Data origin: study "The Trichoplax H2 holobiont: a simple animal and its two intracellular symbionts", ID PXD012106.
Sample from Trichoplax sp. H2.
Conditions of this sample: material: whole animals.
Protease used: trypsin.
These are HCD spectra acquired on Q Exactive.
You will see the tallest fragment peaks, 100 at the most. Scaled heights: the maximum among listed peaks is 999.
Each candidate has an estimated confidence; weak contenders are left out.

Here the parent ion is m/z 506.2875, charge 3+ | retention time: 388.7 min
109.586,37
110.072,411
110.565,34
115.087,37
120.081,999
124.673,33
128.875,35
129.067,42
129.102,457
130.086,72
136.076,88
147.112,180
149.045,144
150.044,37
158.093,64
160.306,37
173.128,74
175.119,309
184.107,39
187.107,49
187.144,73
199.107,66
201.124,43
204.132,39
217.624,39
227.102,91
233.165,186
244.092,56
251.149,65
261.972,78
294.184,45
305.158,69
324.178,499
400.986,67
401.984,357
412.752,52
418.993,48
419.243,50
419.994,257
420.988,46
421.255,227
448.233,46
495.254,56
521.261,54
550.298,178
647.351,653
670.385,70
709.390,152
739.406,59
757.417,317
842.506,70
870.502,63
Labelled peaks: {"175.119": "y_1", "421.255": "y_3", "550.298": "y_4", "647.351": "y_5", "324.178": "y_5^2", "709.390": "y_12^2", "187.107": "b_2", "670.385": "b_6", "757.417": "b_7", "870.502": "b_8", "158.093": "y_1-17", "305.158": "y_2-17", "739.406": "b_7-18", "842.506": "a_8", "173.128": "internal SL-28", "199.107": "internal PE-28", "201.124": "internal SL", "227.102": "internal PE", "120.081": "immonium F"}
Possible identities: {"VSLRVDSLPEVFR": 0.99}
Theoretical neutral mass: 1515.8409 Da
Precursor mass error: -0.2 ppm
Explained intensity: 55%
Cleavages seen: 8 of 12
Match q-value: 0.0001
Observed mass: 1515.841 Da
Order taken from the database: L3-D6, V11-F12